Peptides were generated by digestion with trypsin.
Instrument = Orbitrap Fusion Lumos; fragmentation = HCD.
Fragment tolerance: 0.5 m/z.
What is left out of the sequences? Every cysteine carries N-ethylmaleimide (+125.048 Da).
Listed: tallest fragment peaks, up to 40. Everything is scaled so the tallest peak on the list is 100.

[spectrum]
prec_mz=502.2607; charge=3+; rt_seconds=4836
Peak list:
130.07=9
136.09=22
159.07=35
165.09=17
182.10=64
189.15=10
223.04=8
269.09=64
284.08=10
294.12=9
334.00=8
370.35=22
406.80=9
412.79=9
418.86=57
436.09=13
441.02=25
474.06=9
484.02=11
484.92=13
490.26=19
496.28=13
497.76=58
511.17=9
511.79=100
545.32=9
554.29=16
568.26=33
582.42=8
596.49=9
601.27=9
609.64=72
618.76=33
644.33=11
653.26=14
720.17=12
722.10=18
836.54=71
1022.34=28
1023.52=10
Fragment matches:
136.09,Y immonium
159.07,W immonium
182.10,y1
269.09,y2
294.12,b2
370.35,y3
418.86,b7 2+
496.28,prec-H2O 3+
511.79,b8 2+
568.26,b9 2+
618.76,b10 2+
836.54,b7
1022.34,b8
1023.52,b8 iso1
Proposed peptides:
1. RHFPAINWLTSY, 99%
Formula: C72H101N19O17 | Calculated monoisotopic mass: 1503.7623 Da | Precursor mass error: -1.3 ppm | Observed mass: 1503.760 Da | Order not fixed by the main ion series: R1-H2, F3-N7